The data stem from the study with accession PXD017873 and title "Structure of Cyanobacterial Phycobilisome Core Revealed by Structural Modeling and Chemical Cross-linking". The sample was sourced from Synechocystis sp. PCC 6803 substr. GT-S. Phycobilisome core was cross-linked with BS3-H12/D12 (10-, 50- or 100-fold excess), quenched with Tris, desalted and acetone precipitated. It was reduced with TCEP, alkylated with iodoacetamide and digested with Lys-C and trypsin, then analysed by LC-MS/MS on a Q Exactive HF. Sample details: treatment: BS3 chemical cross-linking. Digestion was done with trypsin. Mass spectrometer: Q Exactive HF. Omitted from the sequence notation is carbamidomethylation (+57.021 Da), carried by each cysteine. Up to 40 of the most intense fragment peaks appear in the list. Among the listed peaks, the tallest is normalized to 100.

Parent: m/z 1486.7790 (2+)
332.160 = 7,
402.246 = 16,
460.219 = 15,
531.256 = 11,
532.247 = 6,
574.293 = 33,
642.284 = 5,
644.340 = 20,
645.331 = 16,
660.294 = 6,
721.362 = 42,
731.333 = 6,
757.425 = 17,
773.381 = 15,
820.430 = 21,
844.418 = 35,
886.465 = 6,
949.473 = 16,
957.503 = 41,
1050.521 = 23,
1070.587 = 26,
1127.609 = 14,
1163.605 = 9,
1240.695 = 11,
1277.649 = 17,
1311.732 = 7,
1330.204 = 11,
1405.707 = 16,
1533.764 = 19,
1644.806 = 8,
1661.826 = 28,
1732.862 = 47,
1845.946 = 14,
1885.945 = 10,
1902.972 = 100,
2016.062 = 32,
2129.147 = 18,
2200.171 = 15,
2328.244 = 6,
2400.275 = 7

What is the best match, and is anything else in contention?
IAEPYAQALIGLAQQQNLTEVFGDNLR
Conf.: confident
Other contenders: n/a

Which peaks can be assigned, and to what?
y(3)+ 402.246
y(6)+ 721.362
y(7)+ 820.430
y(8)+ 949.473
y(9)+ 1050.521
y(10)+ 1163.605
y(11)+ 1277.649
y(12)+ 1405.707
y(13)+ 1533.764
y(14)+ 1661.826
y(15)+ 1732.862
y(16)+ 1845.946
y(17)+ 1902.972
y(18)+ 2016.062
y(19)+ 2129.147
y(20)+ 2200.171
y(21)+ 2328.244
y(24)++ 1330.204
b(5)+ 574.293
b(7)+ 773.381
b(8)+ 844.418
b(9)+ 957.503
b(10)+ 1070.587
b(11)+ 1127.609
b(12)+ 1240.695
b(13)+ 1311.732
y(14)-NH3+ 1644.806
y(17)-NH3+ 1885.945
internal PYA 332.160
internal PYAQ 460.219
internal PYAQA 531.256
internal PYAQAL 644.340

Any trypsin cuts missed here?
Zero.

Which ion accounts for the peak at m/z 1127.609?
The ion at m/z 1127.609 is b(11)+, corresponding to the first 11 residues (IAEPYAQALIG), charge 1+.